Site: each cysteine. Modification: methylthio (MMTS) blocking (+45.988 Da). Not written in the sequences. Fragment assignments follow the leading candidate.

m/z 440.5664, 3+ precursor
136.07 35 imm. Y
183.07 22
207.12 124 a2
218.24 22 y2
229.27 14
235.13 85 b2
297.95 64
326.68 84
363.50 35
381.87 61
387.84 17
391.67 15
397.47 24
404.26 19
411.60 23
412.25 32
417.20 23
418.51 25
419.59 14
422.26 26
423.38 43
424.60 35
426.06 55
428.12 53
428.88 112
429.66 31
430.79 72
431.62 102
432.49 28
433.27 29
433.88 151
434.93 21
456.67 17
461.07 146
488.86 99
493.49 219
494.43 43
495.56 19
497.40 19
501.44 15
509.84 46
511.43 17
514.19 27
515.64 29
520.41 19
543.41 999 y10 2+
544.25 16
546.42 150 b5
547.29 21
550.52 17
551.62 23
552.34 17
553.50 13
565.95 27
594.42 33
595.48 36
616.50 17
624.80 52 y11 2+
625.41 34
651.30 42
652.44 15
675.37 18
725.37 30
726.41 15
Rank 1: AYVDPVKAEEAK - 99%
Molecular formula: C59H94N14O20 | Precursor mass error: +0.4 ppm | Intensity explained: 39% | Bond coverage: 4 of 11 | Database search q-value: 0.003 | Source protein: Stress-induced-phosphoprotein 1 (BEMITA_LOCUS11563, A0A9P0CD75) | Measured neutral mass: 1318.677 Da | Order taken from the database: V3-P5, V6-E10, A11-K12

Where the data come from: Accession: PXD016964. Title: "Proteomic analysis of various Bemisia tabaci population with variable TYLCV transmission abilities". The specimen is from Bemisia tabaci. Sample conditions: material: whole adult insects; medium: cotton seedlings. Digest: trypsin. Mass spectrometer used: LTQ Orbitrap Velos. Low-resolution MS/MS; allow 0.5 m/z on fragment masses.